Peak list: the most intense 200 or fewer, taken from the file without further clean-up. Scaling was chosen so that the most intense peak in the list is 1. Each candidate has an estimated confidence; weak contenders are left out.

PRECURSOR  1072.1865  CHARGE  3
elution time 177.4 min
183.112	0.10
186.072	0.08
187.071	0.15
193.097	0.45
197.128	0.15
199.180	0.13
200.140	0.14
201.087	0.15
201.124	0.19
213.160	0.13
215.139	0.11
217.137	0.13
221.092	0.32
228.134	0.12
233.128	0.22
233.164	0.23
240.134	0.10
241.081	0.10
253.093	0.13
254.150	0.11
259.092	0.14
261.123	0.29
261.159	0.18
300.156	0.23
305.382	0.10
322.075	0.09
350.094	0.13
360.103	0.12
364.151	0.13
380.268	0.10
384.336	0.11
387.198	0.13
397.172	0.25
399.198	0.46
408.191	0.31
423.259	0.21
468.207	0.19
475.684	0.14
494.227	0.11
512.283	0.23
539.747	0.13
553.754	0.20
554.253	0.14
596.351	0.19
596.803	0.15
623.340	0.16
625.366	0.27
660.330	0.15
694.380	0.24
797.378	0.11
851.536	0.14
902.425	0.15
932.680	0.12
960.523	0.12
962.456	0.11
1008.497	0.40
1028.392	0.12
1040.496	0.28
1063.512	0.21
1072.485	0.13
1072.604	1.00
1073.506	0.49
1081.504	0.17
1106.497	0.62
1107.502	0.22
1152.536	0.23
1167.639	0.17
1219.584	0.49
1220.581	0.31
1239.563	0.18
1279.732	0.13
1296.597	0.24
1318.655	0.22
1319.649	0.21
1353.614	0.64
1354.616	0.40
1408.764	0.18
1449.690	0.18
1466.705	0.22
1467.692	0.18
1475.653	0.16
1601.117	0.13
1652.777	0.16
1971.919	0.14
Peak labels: 423.259: y3, 623.340: y5, 694.380: y6, 1081.504: y9, 1152.536: y10, 1239.563: y11, 1296.597: y12, 1353.614: y13, 1466.705: y14, 1652.777: y16, 261.159: b2, 1106.497: b10, 553.754: b10²⁺, 1219.584: b11, 1318.655: b12, 1449.690: b13, 902.425: b8-H2O, 233.164: a2, 228.134: internal IGG, 300.156: internal EGL, 360.103: internal DDE, 364.151: internal AEY, 554.253: b10²⁺ isotope, 1107.502: b10 isotope, 1220.581: b11 isotope, 1319.649: b12 isotope, 1354.616: y13 isotope
Putative IDs:
1) LFAKDDETEGLVMIGEIGGSAEEEAAEYIK, probability 0.99
PTMs: none | Calculated monoisotopic mass: 3213.5275 Da | Precursor mass error: +3.2 ppm | Cleavages seen: 15 of 29 | Organism: Chlorobaculum tepidum | Residues the ladder does not order: L1-F2, A3-G10, G15-E16, A26-E27, Y28-K30
Another precursor seems to contribute: GYLSPYFVTNSETM[Oxidation]EAELDEALILIHDK [z=3] - 221.092: b2, 399.198: y3, 512.283: y4, 625.366: y5, 851.536: y7, 1279.732: y11, 1408.764: y12

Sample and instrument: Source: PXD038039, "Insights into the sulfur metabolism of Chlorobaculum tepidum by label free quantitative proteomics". The sample was obtained from Chlorobaculum tepidum TLS. Recorded for this sample: material: whole cell lysate; time: 20 hours post incubation. The proteins had been digested by trypsin. Peptide fragmentation: HCD.